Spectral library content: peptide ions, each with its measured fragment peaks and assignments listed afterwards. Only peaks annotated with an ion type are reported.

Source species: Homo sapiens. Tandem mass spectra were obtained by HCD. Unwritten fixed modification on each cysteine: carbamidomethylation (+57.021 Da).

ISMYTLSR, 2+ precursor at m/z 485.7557
136.076	8	Imm-Y
158.092	4	y1-17
173.128	43	a2
175.119	15	y1
183.113	6	b2-18
191.085	7	internal SM-28
201.123	32	b2
215.140	3	internal TL
219.080	4	internal SM
245.125	7	y2-17
262.151	9	y2
265.119	3	internal YT
267.116	17	internal MY-28
295.112	5	internal MY
314.153	13	b3-18
358.208	4	y3-17
375.235	15	y3
376.692	3	y6-18^2+
396.158	3	internal MYT
458.274	4	y4-18
459.257	4	y4-17
476.283	66	y4
621.336	13	y5-18
639.346	100	y5
752.375	5	y6-18
770.386	88	y6
839.408	14	y7-18
857.419	90	y7
Reliability: 0.90
Also possible: LSMYTLSR, probability 0.05

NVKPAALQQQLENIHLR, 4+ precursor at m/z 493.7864
175.120	34	y1
186.125	36	a2
214.121	15	b2
240.136	28	internal PAA
288.204	33	y2
368.231	31	internal KPAA
425.265	55	y3
447.763	25	y7^2+
502.788	27	y8-18^2+
503.285	35	y8-17^2+
538.350	20	y4
566.819	43	y9-18^2+
567.315	57	y9-17^2+
581.346	100	b6
630.852	15	y10-18^2+
631.344	34	y10-17^2+
652.392	42	y5
694.429	30	b7
781.435	51	y6
894.519	30	y7
Reliability: 0.99

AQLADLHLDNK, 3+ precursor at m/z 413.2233
110.072	31	Imm-H
129.103	54	y1-18
130.086	15	y1-17
147.113	17	y1
157.134	31	internal LA-28
183.077	75	b2-17
185.129	20	internal LA
200.103	64	b2
223.156	10	internal LH-28
244.129	25	y2-17
251.151	47	internal LH
261.156	100	y2
300.156	28	internal LAD
313.667	18	y5^2+
366.177	41	internal DLH
370.208	19	y6^2+
376.183	20	y3
427.721	9	y7^2+
437.214	11	internal ADLH
463.243	13	y8^2+
479.262	26	internal DLHL
489.267	45	y4
626.325	32	y5
739.411	11	y6
854.437	19	y7
Reliability: 0.99